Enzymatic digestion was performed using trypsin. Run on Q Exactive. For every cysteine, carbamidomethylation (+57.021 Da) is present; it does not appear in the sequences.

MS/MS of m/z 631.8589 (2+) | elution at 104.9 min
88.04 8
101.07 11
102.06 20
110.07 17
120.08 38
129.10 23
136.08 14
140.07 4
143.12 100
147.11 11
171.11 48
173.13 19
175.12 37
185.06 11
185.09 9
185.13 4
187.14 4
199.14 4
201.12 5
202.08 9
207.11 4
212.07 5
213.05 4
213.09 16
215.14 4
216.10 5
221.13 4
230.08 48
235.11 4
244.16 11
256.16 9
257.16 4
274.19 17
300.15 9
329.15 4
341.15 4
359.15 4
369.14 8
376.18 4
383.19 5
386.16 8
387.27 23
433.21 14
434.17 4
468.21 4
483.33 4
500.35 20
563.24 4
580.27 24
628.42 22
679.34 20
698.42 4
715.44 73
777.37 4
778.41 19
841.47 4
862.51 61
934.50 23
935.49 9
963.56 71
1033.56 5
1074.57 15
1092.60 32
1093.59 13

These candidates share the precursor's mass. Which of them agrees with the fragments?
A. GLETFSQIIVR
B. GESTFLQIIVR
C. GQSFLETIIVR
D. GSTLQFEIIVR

Choose A, GLETFSQIIVR.

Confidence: confident
Fragment ions: 175.12 y1 +R, 274.19 y2 +V, 387.27 y3 +I, 500.35 y4 +I, 628.42 y5 +Q, 715.44 y6 +S, 862.51 y7 +F, 963.56 y8 +T, 1092.60 y9 +E, 171.11 b2 +GL, 300.15 b3 +E, 257.16 y2-NH3, 483.33 y4-NH3, 698.42 y6-NH3, 383.19 b4-H2O, 143.12 a2, 207.11 FS-CO internal, 216.10 SQ internal, 235.11 FS internal, 101.07 immonium Q, 102.06 immonium E, 120.08 immonium F
Further peaks fit a co-eluting peptide: DNVGVVVFGNDK [z=2] - 147.11 y1, 230.08 b2, 329.15 b3, 376.18 y3, 386.16 b4, 433.21 y4, 580.27 y5, 679.34 y6, 778.41 y7, 934.50 y9